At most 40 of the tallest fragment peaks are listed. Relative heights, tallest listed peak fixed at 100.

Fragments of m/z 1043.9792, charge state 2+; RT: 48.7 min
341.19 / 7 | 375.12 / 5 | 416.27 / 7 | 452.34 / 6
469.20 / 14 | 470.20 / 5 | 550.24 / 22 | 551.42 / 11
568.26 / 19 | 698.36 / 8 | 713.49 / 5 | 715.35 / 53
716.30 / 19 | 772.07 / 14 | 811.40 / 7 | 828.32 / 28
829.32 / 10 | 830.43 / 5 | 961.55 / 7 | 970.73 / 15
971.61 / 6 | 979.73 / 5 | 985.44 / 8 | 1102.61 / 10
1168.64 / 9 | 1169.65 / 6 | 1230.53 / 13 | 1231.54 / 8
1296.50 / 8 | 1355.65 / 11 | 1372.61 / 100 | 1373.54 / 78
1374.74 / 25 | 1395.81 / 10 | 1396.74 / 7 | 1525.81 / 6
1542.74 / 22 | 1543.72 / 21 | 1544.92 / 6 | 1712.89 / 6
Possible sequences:
1. (ac)-SSQAEPSKGASNADPNEKVE | probable, 90%
Formula: C84H135N25O37 | Monoisotopic mass: 2085.9451 Da | Intensity explained: 67% | Cleavages seen: 8 of 19 | Organism: Schizosaccharomyces pombe | Order not fixed by the main ion series: S2-A4, P6-K8, G9-A10, S11-A13, P15-E17, K18-E20
Peaks accounted for: 375.12 y3, 416.27 b4, 698.36 y6-NH3, 715.35 y6, 716.30 y6 isotope, 772.07 y15^2+, 830.43 y7, 970.73 b19^2+ or y19-H2O^2+, 979.73 y19^2+, 985.44 b10, 1102.61 y10, 1168.64 b12-H2O, 1230.53 y12, 1231.54 y12 isotope, 1355.65 b14-NH3, 1372.61 b14, 1373.54 b14 isotope, 1525.81 y15-NH3, 1542.74 y15, 1543.72 y15 isotope, 1712.89 b17

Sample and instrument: The sample is from Schizosaccharomyces pombe OY26. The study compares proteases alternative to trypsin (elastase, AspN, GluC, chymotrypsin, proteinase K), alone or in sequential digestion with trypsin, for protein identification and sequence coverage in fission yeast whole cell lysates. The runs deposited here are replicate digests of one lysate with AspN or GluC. Sample conditions: strain: oy26; material: whole cell lysate; extract: in-gel digest with GluC. Digested with Glu-C. Spectra were acquired by CID fragmentation; the instrument was LTQ Orbitrap Elite. The fragment scans are low resolution (about ±0.5 m/z).